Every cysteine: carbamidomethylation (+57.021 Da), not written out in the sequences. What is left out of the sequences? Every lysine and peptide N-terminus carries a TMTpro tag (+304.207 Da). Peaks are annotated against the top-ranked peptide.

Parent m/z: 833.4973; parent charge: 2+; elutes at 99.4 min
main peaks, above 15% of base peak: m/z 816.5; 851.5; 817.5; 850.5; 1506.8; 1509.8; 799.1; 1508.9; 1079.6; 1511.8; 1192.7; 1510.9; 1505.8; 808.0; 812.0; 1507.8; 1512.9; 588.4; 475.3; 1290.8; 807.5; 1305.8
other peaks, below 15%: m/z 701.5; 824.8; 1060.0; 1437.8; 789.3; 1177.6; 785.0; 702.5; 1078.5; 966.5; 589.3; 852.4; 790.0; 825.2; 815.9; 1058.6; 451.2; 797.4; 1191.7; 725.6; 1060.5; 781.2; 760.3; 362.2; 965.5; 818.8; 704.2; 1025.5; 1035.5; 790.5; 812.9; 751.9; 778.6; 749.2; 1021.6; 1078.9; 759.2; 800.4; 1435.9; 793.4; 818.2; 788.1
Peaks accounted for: 589.3 -> y5; 850.5 -> y8; 965.5 -> y9; 1078.5 -> y10; 1191.7 -> y11; 362.2 -> b1; 475.3 -> b2; 588.4 -> b3; 701.5 -> b4; 816.5 -> b5; 1060.5 -> y10-H2O; 824.8 -> precursor-H2O++
Likeliest peptide: GLILDFGGVLTTR [99%]
Mods: only the fixed ones; Chemical formula: C70[13C]7H129N17[15N]2O21; Share of listed intensity explained: 23%; Backbone bonds with an ion: 6 of 12; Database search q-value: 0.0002; Protein: HAD-superfamily hydrolase subfamily IA, variant 3 (KY5_7256, A0A291QLC2); Protein positions: 25-37; Observed mass: 1664.980 Da

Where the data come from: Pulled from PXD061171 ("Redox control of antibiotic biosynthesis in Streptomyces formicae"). The specimen is from Streptomyces formicae. Protease for the digest: trypsin. Spectra from Orbitrap Eclipse, fragmentation method CID. Fragments were measured at unit resolution, so match them within 0.5 m/z.